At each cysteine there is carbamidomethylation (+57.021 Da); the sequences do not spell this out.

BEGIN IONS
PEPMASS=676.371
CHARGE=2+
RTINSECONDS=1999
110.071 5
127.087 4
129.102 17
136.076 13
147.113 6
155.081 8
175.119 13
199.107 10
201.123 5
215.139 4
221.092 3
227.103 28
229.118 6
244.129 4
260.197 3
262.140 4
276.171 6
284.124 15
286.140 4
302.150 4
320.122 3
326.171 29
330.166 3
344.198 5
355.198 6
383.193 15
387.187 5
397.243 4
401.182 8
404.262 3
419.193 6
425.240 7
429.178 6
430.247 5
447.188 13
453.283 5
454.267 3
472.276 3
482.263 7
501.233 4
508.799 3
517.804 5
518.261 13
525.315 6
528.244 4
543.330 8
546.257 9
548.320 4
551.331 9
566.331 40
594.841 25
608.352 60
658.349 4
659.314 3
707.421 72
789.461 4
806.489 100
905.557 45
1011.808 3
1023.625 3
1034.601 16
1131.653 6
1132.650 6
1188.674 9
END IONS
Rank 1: YGPEVVVGFTKR
P(correct): 99%
Modified residues: none; Elemental formula: C63H98N16O17; Calculated mass: 1350.7296 Da; Matched intensity: 81%; Bond coverage: 10 of 11; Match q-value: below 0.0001
Fragment ions:
y(1)	175.12
y(3)	404.26
y(4)	551.33
y(5)	608.35
y(6)	707.42
y(7)	806.49
y(8)	905.56
y(8)^2+	453.28
y(9)	1034.60
y(9)^2+	517.80
y(10)	1131.65
y(10)^2+	566.33
y(11)	1188.67
y(11)^2+	594.84
b(2)	221.09
b(4)	447.19
b(5)	546.26
y(7)-NH3	789.46
y(9)-H2O^2+	508.80
b(4)-H2O	429.18
b(5)-H2O	528.24
a(4)	419.19
a(5)	518.26
int(GP-CO)	127.09
int(GP)	155.08
int(PE-CO)	199.11
int(EV-CO)	201.12
int(PE)	227.10
int(EV)	229.12
int(GPE)	284.12
int(PEV)	326.17
int(GPEV)	383.19
int(PEVV)	425.24
Imm-Y	136.08
y(10) 13C	1132.65

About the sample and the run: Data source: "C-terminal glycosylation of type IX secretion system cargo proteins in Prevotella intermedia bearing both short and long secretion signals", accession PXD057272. Derived from Prevotella intermedia ATCC 25611 = DSM 20706. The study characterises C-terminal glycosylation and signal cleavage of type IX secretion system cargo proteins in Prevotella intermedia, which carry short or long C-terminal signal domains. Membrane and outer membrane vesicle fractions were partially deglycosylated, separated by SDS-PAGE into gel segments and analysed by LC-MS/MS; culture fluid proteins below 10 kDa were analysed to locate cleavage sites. Digestion of the proteins employed trypsin. Spectrometer: Orbitrap Fusion Lumos.